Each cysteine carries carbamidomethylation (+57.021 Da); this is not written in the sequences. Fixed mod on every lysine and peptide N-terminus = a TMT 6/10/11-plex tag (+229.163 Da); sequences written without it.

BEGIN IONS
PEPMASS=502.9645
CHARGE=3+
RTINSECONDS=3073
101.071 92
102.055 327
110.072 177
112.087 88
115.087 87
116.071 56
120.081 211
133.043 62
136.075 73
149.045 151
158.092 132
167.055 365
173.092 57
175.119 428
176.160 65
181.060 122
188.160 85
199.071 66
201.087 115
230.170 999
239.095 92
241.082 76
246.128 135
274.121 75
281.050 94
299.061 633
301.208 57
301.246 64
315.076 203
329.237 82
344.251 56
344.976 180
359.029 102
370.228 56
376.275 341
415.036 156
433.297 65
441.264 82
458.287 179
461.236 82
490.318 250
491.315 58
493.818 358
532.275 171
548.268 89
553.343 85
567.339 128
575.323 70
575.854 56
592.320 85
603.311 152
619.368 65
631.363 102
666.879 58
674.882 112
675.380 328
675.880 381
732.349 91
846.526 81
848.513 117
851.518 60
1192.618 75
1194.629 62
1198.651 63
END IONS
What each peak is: Q immonium (101.071), E immonium (102.055), R-NH3 immonium (112.087), F immonium (120.081), y1-NH3 (158.092), y1 (175.119), whole tag (230.170), b4^2 (458.287), b6^2 (567.339), y5 (592.320), b7^2 (631.363)
ID: QKAEAFQAR
Assignment confidence: high, 90%
PTMs: only the fixed ones; Calculated monoisotopic mass: 1505.8720 Da; Bond coverage: 4 of 8; Neutral mass: 1505.872 Da

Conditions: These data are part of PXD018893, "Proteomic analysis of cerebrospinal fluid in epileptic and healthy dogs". The sample derives from Canis lupus familiaris. Recorded for this sample: material: cerebrospinal fluid. The proteins underwent trypsin digestion. What were the spectra measured on? Q Exactive Plus.